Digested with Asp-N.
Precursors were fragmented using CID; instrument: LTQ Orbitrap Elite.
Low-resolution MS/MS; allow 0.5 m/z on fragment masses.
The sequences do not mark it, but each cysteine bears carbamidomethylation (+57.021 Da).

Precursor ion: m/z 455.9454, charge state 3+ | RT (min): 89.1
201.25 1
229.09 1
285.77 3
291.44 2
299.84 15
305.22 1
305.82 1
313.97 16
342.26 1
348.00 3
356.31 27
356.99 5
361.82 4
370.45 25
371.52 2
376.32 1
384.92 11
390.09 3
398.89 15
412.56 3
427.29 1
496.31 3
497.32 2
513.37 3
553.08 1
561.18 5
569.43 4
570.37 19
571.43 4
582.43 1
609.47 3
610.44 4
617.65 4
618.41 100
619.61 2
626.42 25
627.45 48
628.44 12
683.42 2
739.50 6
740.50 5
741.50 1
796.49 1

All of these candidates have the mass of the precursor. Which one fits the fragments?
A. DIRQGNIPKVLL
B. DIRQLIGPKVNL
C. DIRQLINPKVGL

B
In terms of matched b and y ions, the counts are 12 for A, 17 for B and 12 for C.

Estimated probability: 0.99
Labelled peaks: 570.37 = y5, 285.77 = y5^2, 627.45 = y6, 569.43 = y10^2, 513.37 = b4, 626.42 = b5, 739.50 = b6, 370.45 = b6^2, 796.49 = b7, 398.89 = b7^2, 610.44 = y6-17, 496.31 = b4-17, 313.97 = b5^2 or y6^2, 571.43 = y5 isotope, 628.44 = y6 isotope